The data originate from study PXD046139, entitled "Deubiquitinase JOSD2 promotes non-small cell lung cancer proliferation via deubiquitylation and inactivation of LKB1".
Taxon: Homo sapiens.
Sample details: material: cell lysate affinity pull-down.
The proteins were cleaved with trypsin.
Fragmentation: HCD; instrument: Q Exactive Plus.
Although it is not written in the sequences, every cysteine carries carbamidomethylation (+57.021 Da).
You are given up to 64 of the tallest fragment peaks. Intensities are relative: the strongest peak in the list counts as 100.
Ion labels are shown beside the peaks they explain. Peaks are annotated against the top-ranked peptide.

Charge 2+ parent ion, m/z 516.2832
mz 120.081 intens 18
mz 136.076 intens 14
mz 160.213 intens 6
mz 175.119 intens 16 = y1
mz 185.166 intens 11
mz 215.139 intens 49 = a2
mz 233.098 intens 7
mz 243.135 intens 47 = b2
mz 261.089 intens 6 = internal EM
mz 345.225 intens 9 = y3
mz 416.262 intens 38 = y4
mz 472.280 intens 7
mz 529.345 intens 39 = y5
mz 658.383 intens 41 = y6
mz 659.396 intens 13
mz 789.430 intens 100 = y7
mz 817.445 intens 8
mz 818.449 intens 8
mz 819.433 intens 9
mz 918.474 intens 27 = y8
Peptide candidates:
* LEMELAAVR (0.99)
PTMs: none; Elemental formula: C44H78N12O14S; Calculated monoisotopic mass: 1030.5481 Da; Precursor mass error: +3.6 ppm; Intensity explained: 79%; Backbone bonds with an ion: 7 of 8; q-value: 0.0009; Protein's organism: Homo sapiens; Measured neutral mass: 1030.552 Da